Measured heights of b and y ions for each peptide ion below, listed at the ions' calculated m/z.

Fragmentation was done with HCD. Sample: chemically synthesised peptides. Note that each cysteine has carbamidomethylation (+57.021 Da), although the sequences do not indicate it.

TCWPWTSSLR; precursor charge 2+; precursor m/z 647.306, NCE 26
175.119:2(y1) 262.086:52(b2) 288.203:1(y2) 375.235:1(y3) 423.727:6(y7^2+)
448.165:13(b3) 462.267:3(y4) 516.767:22(y8^2+) 545.218:1(b4) 563.315:5(y5)
596.782:2(y9^2+) 749.394:7(y6) 846.447:100(y7) 1032.526:38(y8)

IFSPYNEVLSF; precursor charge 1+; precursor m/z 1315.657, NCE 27
348.192:19(b3) 445.245:16(b4) 608.308:16(b5) 708.356:22(y6) 722.351:21(b6)
851.393:86(b7) 950.462:100(b8) 968.472:76(y8) 1055.504:24(y9) 1063.546:26(b9)

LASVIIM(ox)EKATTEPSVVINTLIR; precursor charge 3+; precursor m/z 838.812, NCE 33
175.119:13(y1) 185.128:26(b2) 272.160:22(b3) 288.203:6(y2) 371.229:22(b4)
401.287:4(y3) 484.313:13(b5) 502.335:9(y4) 556.345:31(y10^2+) 597.397:3(b6)
616.378:38(y5) 702.376:4(b13^2+) 729.462:65(y6) 794.419:3(b15^2+) 821.480:4(y15^2+)
828.530:71(y7) 873.475:4(b8) 927.599:23(y8) 959.519:5(y17^2+) 1001.570:3(b9)
1014.631:27(y9) 1016.061:7(y18^2+) 1072.603:13(y19^2+) 1072.607:13(b10) 1111.683:100(y10)
1165.654:4(y21^2+) 1173.655:4(b11) 1240.726:8(y11) 1341.774:8(y12) 1403.745:6(b13)
1442.821:9(y13) 1513.858:10(y14)

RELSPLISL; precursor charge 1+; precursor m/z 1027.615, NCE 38
219.134:32(y2) 286.151:100(b2) 332.218:16(y3) 399.235:42(b3) 486.267:90(b4)
542.355:51(y5) 583.320:22(b5) 696.404:59(b6) 809.488:47(b7) 896.520:93(b8)

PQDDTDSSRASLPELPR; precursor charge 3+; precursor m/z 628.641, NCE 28
175.119:1(y1) 226.119:21(b2) 272.172:2(y2) 306.179:4(y5^2+) 341.146:5(b3)
385.256:7(y3) 456.173:5(b4) 501.710:1(b9^2+) 514.298:1(y4) 519.806:1(y9^2+)
557.220:1(b5) 563.322:1(y10^2+) 580.744:3(b11^2+) 606.838:28(y11^2+) 611.351:13(y5)
637.286:3(b12^2+) 664.352:4(y12^2+) 672.247:5(b6) 714.876:20(y13^2+) 724.435:1(y6)
750.334:4(b14^2+) 772.389:18(y14^2+) 806.876:1(b15^2+) 811.467:2(y7) 829.903:100(y15^2+)
882.504:2(y8) 893.932:54(y16^2+) 1273.566:1(b12)

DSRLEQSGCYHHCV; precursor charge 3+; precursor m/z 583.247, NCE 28
118.086:16(y1) 203.066:52(b2) 276.621:16(y4^2+) 278.117:89(y2) 301.151:11(b5^2+)
358.153:26(y5^2+) 359.167:12(b3) 365.180:36(b6^2+) 408.696:22(b7^2+) 415.176:53(y3)
437.207:9(b8^2+) 438.168:24(y6^2+) 466.679:39(y7^2+) 472.251:20(b4) 510.195:47(y8^2+)
517.222:8(b9^2+) 552.235:53(y4) 601.294:100(b5) 638.745:7(y10^2+) 667.283:34(b11^2+)
695.287:9(y11^2+) 715.298:46(y5) 729.353:50(b6) 735.813:70(b12^2+) 815.828:18(b13^2+)
816.854:16(y13^2+) 873.406:27(b8) 875.329:29(y6) 932.350:36(y7) 1019.382:27(y8)
1033.437:15(b9) 1196.500:4(b10)

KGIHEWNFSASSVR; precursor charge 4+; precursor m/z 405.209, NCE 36
175.119:50(y1) 186.124:2(b2) 218.637:1(b4^2+) 224.629:1(y4^2+) 274.187:20(y2)
283.158:1(b5^2+) 299.208:3(b3) 361.219:47(y3) 376.198:11(b6^2+) 433.219:29(b7^2+)
434.220:4(y8^2+) 436.267:13(b4) 448.251:100(y4) 506.754:3(b8^2+) 519.289:64(y5)
565.309:16(b5) 606.321:12(y6) 751.389:9(b6) 865.432:15(b7) 867.432:4(y8)

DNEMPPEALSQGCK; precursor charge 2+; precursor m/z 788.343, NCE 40
147.113:80(y1) 230.077:100(b2) 307.143:14(y2) 359.120:50(b3) 364.165:13(y3)
492.223:8(y4) 495.240:19(y9^2+) 543.766:16(y10^2+) 579.255:32(y5) 609.286:10(y11^2+)
692.340:9(y6) 763.377:13(y7) 892.419:12(y8) 989.472:25(y9) 1086.525:40(y10)

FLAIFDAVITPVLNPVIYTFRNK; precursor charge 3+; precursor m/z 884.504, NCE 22
261.156:15(y2) 261.160:15(b2) 332.197:40(b3) 445.281:22(b4) 592.349:10(b5)
626.346:4(y10^2+) 707.376:6(b6) 778.413:15(b7) 780.948:44(y13^2+) 831.472:71(y14^2+)
877.482:32(b8) 888.014:100(y15^2+) 937.549:45(y16^2+) 973.067:24(y17^2+) 990.566:8(b9)
1030.581:56(y18^2+) 1091.614:11(b10) 1104.115:97(y19^2+) 1137.641:5(y9) 1160.657:20(y20^2+)
1196.175:29(y21^2+) 1196.177:29(b21^2+)

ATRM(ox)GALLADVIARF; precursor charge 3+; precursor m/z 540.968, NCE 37
166.086:11(y1) 173.092:1(b2) 267.129:4(b5^2+) 302.647:10(b6^2+) 322.187:12(y2)
329.193:6(b3) 359.189:10(b7^2+) 393.224:40(y3) 415.731:4(b8^2+) 451.250:1(b9^2+)
476.229:2(b4) 506.309:82(y4) 508.763:3(b10^2+) 533.250:10(b5) 573.338:14(y11^2+)
604.287:40(b6) 605.377:62(y5) 717.371:100(b7) 720.404:89(y6) 791.441:83(y7)
830.455:15(b8) 901.492:3(b9) 904.525:16(y8) 1016.519:12(b10) 1115.588:2(b11)

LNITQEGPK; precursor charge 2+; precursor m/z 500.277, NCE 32
147.113:2(y1) 228.134:81(b2) 244.166:9(y2) 301.187:30(y3) 330.172:1(y6^2+)
341.218:3(b3) 386.714:2(y7^2+) 430.230:14(y4) 442.266:1(b4) 558.288:27(y5)
659.336:100(y6) 756.389:1(b7) 772.420:85(y7) 886.463:42(y8)

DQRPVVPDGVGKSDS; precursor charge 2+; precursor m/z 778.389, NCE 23
244.093:1(b2) 308.109:1(y3) 400.194:9(b3) 436.204:3(y4) 493.225:11(y5)
532.280:1(b10^2+) 592.294:1(y6) 596.315:3(b5) 624.838:4(b12^2+) 649.315:21(y7)
656.846:3(y13^2+) 668.354:16(b13^2+) 695.383:36(b6) 720.876:100(y14^2+) 725.868:43(b14^2+)
764.342:1(y8) 792.436:2(b7) 861.395:25(y9) 907.463:18(b8) 960.463:3(y10)
964.485:2(b9) 1063.553:13(b10) 1120.575:4(b11) 1156.584:3(y12) 1248.670:2(b12)